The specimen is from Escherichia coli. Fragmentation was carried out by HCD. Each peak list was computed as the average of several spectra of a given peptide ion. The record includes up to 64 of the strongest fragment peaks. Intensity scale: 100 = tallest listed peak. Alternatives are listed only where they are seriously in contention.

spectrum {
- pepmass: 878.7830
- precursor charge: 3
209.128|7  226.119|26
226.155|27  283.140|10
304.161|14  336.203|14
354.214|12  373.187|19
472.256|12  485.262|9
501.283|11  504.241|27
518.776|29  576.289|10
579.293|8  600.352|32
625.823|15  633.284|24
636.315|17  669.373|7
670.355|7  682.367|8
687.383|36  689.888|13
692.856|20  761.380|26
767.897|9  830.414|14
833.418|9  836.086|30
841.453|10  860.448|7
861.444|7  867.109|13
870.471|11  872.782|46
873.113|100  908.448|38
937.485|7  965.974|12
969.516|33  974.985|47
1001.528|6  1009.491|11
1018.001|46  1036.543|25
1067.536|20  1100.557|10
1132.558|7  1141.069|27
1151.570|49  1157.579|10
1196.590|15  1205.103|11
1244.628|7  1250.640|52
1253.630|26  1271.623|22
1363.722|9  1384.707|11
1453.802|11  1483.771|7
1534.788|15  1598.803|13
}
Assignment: KPQFVSPGQMGNIVDKFKEGGNEK [99%]
Mods: none
Elemental formula: C116H184N32O36S
Calculated mass: 2633.3272 Da
Matched intensity: 89%
Protein match: 2-dehydro-3-deoxyphosphooctonate aldolase (kdsA, P0A715)
Residues: 139-162
Species: Escherichia coli
Stretches of unproven order: P7-G8, G20-E23
Fragment ions:
504.241	y5
633.284	y6
761.380	y7
908.448	y8
1036.543	y9
518.776	y9(2+)
1151.570	y10
576.289	y10(2+)
1250.640	y11
625.823	y11(2+)
1363.722	y12
682.367	y12(2+)
1534.788	y14
767.897	y14(2+)
833.418	y15(2+)
1018.001	y19(2+)
1067.536	y20(2+)
1141.069	y21(2+)
1205.103	y22(2+)
1253.630	y23(2+)
836.086	y23(3+)
226.155	b2
354.214	b3
501.283	b4
600.352	b5
687.383	b6
841.453	b8
969.516	b9
485.262	b9(2+)
1100.557	b10
1157.579	b11
579.293	b11(2+)
1271.623	b12
636.315	b12(2+)
1384.707	b13
692.856	b13(2+)
1483.771	b14
1598.803	b15
937.485	b17(2+)
1001.528	b18(2+)
1244.628	b23(2+)
965.974	y18-NH3(2+)
1009.491	y19-NH3(2+)
1132.558	y21-NH3(2+)
1196.590	y22-NH3(2+)
209.128	b2-NH3
336.203	b3-H2O
669.373	b6-H2O
670.355	b6-NH3
872.782	parent-H2O(3+)
873.113	parent-NH3(3+)
226.119	internal PQ
283.140	internal PGQ
373.187	internal PQF
472.256	internal PQFV